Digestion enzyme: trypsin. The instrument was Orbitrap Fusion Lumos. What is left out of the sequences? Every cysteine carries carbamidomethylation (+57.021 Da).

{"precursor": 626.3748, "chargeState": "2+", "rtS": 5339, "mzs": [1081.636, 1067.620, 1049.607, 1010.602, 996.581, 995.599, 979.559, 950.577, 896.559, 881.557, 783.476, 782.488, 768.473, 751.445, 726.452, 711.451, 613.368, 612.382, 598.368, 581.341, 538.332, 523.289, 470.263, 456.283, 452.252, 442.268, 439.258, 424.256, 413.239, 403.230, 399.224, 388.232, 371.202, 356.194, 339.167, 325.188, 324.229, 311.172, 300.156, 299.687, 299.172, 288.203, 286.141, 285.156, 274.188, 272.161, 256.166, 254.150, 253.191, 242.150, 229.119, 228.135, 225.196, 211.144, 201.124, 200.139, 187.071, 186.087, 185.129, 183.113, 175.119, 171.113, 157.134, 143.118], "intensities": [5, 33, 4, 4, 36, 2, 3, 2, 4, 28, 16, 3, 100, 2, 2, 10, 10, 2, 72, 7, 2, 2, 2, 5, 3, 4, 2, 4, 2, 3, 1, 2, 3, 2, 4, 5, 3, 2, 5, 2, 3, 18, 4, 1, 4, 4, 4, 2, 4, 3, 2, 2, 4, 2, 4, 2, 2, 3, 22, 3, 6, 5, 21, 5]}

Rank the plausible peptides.
ALAN[Deamidated]LGLPINVR
Chance of being right: 0.99

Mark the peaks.
  768.473 y7
  598.368 y5
  996.581 y9
  1067.620 y10
  881.557 y8
  185.129 b2
  157.134 a2
  711.451 y6
  581.341 y5-NH3
  175.119 y1
  171.113 LG internal
  143.118 LG-CO internal
  325.188 PIN internal
  300.156 LAN[Deamidated] internal
  201.124 N[Deamidated]L-CO internal
  424.256 PINV internal
  256.166 b3
  274.188 y2
  286.141 N[Deamidated]LG internal
  371.202 y3-NH3
  979.559 y9-NH3
  324.229 LPI internal
  523.289 b6-H2O
  388.232 y3
  229.119 N[Deamidated]L internal
  200.139 IN-CO internal
  228.135 IN internal
  413.239 LAN[Deamidated]L internal
  187.071 AN[Deamidated] internal
  211.144 LP internal
  399.224 N[Deamidated]LGL internal

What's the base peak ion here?
m/z 768.473 is due to y7, that is, the last 7 residues (GLPINVR), charge 1+.

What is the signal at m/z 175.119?
Ion: y1. m/z: 175.119. Corresponds to the last residue (R), charge 1+.

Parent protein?
Cytosol aminopeptidase (g.22071, A0A1B6F9Z0, Cuerna arida), residues 338 to 349; the same sequence is also encoded elsewhere (other genes: 2).